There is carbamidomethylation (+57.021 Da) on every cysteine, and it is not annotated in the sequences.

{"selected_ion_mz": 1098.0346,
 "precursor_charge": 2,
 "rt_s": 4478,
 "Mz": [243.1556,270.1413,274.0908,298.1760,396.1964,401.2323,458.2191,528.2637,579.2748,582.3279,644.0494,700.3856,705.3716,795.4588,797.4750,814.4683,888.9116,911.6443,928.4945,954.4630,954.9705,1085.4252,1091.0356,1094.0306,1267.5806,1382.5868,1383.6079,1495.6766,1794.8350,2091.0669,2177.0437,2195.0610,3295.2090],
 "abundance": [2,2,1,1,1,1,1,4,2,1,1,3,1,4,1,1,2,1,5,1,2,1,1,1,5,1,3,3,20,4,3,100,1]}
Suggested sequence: LSSLPTTLDPAEYDISSETR, fairly high, 90%
Chemical formula: C94H151N23O37
Calculated monoisotopic mass: 2194.0641 Da
Precursor error: -4.3 ppm
Share of listed intensity explained: 85%
Backbone bonds with an ion: 6 of 19
Precursor neutral mass: 2194.055 Da
Order not fixed by the main ion series: L1-S3, P5-T7, P10-I15, S16-R20
What each peak is: 579.2748 y5 | 1267.5806 y11 | 1382.5868 y12 | 1495.6766 y13 | 1794.8350 y16 | 954.4630 y17^2 | 401.2323 b4 | 700.3856 b7 | 928.4945 b9 | 888.9116 y16-H2O^2 | 270.1413 b3-H2O | 795.4588 b8-H2O | 2195.0610 precursor | 298.1760 int. SLP | 528.2637 int. PTTLD | 954.9705 y17^2 13C

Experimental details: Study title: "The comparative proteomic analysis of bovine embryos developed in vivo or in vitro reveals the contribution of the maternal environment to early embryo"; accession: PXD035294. Taxonomy: Bos taurus. The protease here was trypsin. Mass spectrometer used: timsTOF.